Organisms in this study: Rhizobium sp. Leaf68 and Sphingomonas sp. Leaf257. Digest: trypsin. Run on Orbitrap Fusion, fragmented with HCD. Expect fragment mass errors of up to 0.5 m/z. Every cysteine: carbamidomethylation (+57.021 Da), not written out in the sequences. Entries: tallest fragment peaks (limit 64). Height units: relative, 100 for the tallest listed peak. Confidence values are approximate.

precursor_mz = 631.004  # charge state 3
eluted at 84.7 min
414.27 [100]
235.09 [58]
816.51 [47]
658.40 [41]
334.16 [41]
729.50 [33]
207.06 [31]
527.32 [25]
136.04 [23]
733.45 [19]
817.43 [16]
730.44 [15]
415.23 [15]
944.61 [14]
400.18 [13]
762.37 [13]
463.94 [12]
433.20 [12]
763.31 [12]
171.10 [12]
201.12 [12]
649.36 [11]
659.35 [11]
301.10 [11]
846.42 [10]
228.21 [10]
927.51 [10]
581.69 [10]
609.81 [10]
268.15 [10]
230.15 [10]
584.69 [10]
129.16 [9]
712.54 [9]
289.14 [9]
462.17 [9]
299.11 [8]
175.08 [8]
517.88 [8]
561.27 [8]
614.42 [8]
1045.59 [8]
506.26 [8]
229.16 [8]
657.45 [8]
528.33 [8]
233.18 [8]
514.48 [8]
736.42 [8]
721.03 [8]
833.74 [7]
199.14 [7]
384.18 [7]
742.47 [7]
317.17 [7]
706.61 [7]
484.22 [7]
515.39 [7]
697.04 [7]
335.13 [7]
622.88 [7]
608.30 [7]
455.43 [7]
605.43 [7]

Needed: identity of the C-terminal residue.
Lysine, K.

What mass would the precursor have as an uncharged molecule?
With 1.00728 as the proton mass, (m/z − 1.00728) × 3 = 1889.990 Da.

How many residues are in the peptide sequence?
Its length is 19 residues.

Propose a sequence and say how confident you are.
- YAVVGAGDITQSAMLPGIK	firm, 99%

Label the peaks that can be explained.
  317.17 y3
  414.27 y4
  527.32 y5
  658.40 y6
  729.50 y7
  816.51 y8
  944.61 y9
  1045.59 y10
  235.09 b2
  334.16 b3
  433.20 b4
  561.27 b6
  733.45 b8
  846.42 b9
  581.69 b12^2
  129.16 y1-18
  299.11 y3-18
  927.51 y9-17
  463.94 y9-18^2
  514.48 y10-18^2
  721.03 y15-18^2
  608.30 b13-18^2
  207.06 a2
  136.04 immonium Y
  528.33 y5 M+1
  659.35 y6 M+1
  730.44 y7 M+1
  817.43 y8 M+1